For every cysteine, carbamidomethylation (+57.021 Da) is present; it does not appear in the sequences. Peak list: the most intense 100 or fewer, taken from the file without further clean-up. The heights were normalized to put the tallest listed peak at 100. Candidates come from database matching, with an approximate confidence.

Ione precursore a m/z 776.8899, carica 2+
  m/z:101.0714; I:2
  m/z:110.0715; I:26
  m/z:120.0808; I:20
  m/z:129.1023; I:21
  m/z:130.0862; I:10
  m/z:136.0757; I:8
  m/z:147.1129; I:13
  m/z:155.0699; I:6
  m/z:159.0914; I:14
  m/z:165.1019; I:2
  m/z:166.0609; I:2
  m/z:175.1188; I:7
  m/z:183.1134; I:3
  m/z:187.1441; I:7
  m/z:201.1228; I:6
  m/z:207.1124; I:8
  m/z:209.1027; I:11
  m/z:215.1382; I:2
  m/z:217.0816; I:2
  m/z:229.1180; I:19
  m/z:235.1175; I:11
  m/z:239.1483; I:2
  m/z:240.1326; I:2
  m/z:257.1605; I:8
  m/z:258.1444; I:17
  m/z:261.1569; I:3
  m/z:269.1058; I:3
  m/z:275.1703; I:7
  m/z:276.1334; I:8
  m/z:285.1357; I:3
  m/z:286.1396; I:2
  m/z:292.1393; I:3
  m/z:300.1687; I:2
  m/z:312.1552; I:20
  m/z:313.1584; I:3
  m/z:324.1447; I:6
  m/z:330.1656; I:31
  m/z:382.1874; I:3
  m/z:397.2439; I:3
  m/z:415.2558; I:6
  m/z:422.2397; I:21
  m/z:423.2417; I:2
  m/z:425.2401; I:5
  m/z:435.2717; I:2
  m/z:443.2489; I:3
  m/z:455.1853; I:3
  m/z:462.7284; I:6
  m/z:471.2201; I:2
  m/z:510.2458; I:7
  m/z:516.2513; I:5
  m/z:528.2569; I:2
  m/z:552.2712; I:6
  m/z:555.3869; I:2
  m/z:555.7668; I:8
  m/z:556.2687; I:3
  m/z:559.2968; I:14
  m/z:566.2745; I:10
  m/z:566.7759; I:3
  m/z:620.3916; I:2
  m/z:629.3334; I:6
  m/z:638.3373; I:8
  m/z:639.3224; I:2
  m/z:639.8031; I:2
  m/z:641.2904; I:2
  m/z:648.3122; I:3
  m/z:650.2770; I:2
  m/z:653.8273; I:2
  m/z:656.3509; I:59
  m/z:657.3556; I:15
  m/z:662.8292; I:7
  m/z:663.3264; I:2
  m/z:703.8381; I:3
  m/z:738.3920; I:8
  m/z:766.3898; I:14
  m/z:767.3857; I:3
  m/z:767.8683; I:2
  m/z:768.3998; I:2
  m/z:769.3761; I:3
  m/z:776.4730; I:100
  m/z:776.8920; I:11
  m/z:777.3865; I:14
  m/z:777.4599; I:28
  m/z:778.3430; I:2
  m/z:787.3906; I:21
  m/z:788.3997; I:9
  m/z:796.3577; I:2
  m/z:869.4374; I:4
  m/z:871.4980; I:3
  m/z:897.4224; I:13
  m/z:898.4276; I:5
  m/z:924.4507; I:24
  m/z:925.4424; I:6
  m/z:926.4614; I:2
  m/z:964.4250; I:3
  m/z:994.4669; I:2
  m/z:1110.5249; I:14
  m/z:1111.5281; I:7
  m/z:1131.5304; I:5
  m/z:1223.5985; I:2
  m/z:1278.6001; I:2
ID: LDTLWHMPHFQK
How sure: 0.99
PTMs: none
Formula: C73H105N19O17S
Calculated monoisotopic mass: 1551.7657 Da
Intensity explained: 70%
Cleavages seen: 10 of 11
Protein's organism: Homo sapiens
Order not fixed by the main ion series: L1-D2
Labelled peaks: 147.11 = y1, 275.17 = y2, 422.24 = y3, 559.30 = y4, 656.35 = y5, 787.39 = y6, 924.45 = y7, 462.73 = y7(2+), 1110.52 = y8, 555.77 = y8(2+), 1223.60 = y9, 662.83 = y10(2+), 229.12 = b2, 330.17 = b3, 443.25 = b4, 629.33 = b5, 766.39 = b6, 897.42 = b7, 994.47 = b8, 1131.53 = b9, 566.27 = b9(2+), 1278.60 = b10, 639.80 = b10(2+), 703.84 = b11(2+), 129.10 = y1-18, 130.09 = y1-17, 257.16 = y2-18, 258.14 = y2-17, 639.32 = y5-17, 653.83 = y10-18(2+), 312.16 = b3-18, 425.24 = b4-18, 201.12 = a2, 415.26 = a4, 738.39 = a6, 869.44 = a7, 776.89 = precursor(2+), 187.14 = internal TL-28, 215.14 = internal TL, 217.08 = internal DT, 235.12 = internal PH, 269.11 = internal HM, 276.13 = internal FQ, 285.14 = internal HF, 300.17 = internal LW, 324.14 = internal WH, 382.19 = internal PHF, 455.19 = internal WHM, 510.25 = internal PHFQ, 101.07 = Imm-Q, 110.07 = Imm-H, 120.08 = Imm-F, 159.09 = Imm-W, 313.16 = b3-18+i, 423.24 = y3+i, 556.27 = y8(2+)+i, 566.78 = b9(2+)+i, 657.36 = y5+i, 663.33 = y10(2+)+i, 777.39 = precursor(2+)+i, 788.40 = y6+i, 898.43 = b7+i, 1111.53 = y8+i

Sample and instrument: The sample derives from Homo sapiens. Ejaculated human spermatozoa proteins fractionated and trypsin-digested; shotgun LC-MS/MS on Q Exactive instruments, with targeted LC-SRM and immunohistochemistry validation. Sample conditions: material: ejaculated spermatozoa. Protein digestion was performed with trypsin. Spectra were acquired by HCD fragmentation.